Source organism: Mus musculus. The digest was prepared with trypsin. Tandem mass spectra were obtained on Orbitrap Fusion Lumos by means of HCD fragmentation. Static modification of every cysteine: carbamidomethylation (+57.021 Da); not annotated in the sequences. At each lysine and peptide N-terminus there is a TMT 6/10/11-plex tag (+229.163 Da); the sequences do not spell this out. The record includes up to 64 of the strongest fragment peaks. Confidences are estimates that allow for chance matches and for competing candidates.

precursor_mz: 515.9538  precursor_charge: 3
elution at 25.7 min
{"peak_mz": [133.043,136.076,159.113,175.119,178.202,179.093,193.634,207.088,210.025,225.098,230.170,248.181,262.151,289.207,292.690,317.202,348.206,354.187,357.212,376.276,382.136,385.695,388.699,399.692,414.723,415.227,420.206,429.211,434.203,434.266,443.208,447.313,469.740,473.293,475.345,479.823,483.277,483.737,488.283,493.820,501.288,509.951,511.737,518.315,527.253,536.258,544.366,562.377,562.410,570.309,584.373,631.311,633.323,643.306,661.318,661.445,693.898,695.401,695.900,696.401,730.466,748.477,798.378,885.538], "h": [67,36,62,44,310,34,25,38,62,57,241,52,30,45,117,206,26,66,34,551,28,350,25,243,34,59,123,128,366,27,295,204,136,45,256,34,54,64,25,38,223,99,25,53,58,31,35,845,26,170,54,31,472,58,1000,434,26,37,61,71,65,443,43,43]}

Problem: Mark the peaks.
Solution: 376.276 [y1] | 475.345 [y2] | 562.377 [y3] | 661.445 [y4] | 748.477 [y5] | 885.538 [y6] | 317.202 [b1] | 501.288 [b3] | 661.318 [b4] | 798.378 [b5] | 399.692 [b5++] | 443.208 [b6++] | 536.258 [b8++] | 544.366 [y3-H2O] | 730.466 [y5-H2O] | 434.266 [y6-H2O++] | 483.277 [b3-H2O] | 643.306 [b4-H2O] | 434.203 [b6-H2O++] | 483.737 [b7-H2O++] | 527.253 [b8-H2O++] | 289.207 [a1] | 473.293 [a3] | 633.323 [a4] | 509.951 [prec-H2O+++] | 207.088 [HS-H2O internal] | 225.098 [HS internal] | 133.043 [imm C(cam)] | 230.170 [cleaved tag]

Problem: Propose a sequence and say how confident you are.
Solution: SPSCHSVSVK
Reliability: 99%

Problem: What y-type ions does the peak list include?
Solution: y1, y2, y3, y4, y5 and y6.